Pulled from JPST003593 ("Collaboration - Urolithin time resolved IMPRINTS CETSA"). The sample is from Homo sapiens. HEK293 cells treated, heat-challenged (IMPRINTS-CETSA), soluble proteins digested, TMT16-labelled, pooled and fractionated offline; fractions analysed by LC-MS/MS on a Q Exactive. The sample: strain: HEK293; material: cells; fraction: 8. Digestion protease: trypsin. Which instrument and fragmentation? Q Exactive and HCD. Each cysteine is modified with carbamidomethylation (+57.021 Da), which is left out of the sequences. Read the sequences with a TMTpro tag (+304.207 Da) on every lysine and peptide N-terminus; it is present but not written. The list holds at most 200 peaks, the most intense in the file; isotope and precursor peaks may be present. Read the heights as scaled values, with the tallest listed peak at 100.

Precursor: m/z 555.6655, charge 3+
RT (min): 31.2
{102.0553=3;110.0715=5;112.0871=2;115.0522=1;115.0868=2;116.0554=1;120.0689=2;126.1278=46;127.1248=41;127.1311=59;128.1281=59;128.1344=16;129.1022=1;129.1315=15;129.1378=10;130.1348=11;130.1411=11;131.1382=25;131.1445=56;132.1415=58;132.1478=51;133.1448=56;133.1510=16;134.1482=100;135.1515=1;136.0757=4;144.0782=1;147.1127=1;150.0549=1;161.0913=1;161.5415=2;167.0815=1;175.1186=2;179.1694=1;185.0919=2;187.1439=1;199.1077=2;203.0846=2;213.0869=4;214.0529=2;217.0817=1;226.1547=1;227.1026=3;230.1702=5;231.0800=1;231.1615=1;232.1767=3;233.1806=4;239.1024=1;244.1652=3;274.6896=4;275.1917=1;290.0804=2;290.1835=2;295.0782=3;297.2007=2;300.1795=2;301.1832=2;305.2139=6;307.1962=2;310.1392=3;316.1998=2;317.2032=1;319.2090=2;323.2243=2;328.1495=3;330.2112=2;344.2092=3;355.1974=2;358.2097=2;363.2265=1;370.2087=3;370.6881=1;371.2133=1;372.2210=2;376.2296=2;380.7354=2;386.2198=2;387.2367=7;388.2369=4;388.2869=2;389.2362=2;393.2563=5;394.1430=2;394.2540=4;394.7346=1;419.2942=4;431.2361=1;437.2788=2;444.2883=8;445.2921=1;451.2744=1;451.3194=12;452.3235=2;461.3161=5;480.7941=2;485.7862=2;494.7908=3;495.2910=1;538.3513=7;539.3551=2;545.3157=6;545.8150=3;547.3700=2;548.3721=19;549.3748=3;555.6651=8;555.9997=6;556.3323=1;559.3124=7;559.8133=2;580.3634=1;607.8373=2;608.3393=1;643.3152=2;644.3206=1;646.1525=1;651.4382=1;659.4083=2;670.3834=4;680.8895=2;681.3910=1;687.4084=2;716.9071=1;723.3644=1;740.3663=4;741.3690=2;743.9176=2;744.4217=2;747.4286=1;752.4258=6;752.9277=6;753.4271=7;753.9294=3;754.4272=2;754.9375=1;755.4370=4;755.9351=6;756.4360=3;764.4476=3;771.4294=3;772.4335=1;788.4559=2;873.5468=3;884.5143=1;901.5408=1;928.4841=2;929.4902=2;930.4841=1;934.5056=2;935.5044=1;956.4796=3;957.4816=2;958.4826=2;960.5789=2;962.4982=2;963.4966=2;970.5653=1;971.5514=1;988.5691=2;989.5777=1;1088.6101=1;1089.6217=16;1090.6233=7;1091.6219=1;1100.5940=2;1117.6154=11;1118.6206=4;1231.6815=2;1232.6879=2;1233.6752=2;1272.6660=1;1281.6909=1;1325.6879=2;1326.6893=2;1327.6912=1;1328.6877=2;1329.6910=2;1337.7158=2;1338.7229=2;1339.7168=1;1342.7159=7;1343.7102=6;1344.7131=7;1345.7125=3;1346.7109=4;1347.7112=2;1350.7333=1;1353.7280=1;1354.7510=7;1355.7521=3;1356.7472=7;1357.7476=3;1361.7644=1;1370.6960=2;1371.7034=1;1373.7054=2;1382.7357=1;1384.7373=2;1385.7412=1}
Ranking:
  RPETISEPK 99%
Elemental formula: C61[13C]14H127N15[15N]4O22 | Theoretical neutral mass: 1663.9754 Da | Intensity explained: 71% | Bonds covered: 7 of 8 | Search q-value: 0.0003 | From protein: Tyrosyl-DNA phosphodiesterase 2 (TDP2, O95551) | Location: 74-82 | Protein's organism: Homo sapiens | Measured neutral mass: 1663.975 Da | Stretches of unproven order: P2-E3
Annotated peaks: imm E (102.06) | imm R-NH3 (112.09) | tag reporter (126.13) | tag reporter (127.12) | tag reporter (127.13) | tag reporter (128.13) | tag reporter (128.13) | tag reporter (129.13) | tag reporter (129.14) | tag reporter (130.13) | tag reporter (130.14) | tag reporter (131.14) | tag reporter (131.14) | tag reporter (132.14) | tag reporter (132.15) | tag reporter (133.14) | tag reporter (133.15) | tag reporter (134.15) | tag reporter (135.15) | b1²⁺ (231.16) | y2²⁺ (274.69) | y2²⁺+i (275.19) | tag ion (305.21) | int PET-H2O (310.14) | int PET (328.15) | b3²⁺ (344.21) | b4-NH3²⁺ (386.22) | b4²⁺ (394.73) | b5²⁺ (451.27) | y1 (451.32) | y1+i (452.32) | b1 (461.32) | b6-H2O²⁺ (485.79) | b6²⁺ (494.79) | b6²⁺+i (495.29) | y2 (548.37) | y2+i (549.37) | p³⁺ (555.67) | p³⁺+i (556.00) | p³⁺+2i (556.33) | b7²⁺ (559.31) | b7²⁺+i (559.81) | b8²⁺ (607.84) | b8²⁺+i (608.34) | a3 (659.41) | b3-NH3 (670.38) | b3 (687.41) | y4 (764.45) | b4-NH3 (771.43) | b4-NH3+i (772.43) | b4 (788.46) | a5 (873.55) | b5-NH3 (884.51) | b5 (901.54) | a6 (960.58) | b6-H2O (970.57) | b6-NH3 (971.55) | b6 (988.57) | b6+i (989.58) | a7 (1089.62) | a7+i (1090.62) | a7+2i (1091.62) | b7-NH3 (1100.59) | b7 (1117.62) | b7+i (1118.62)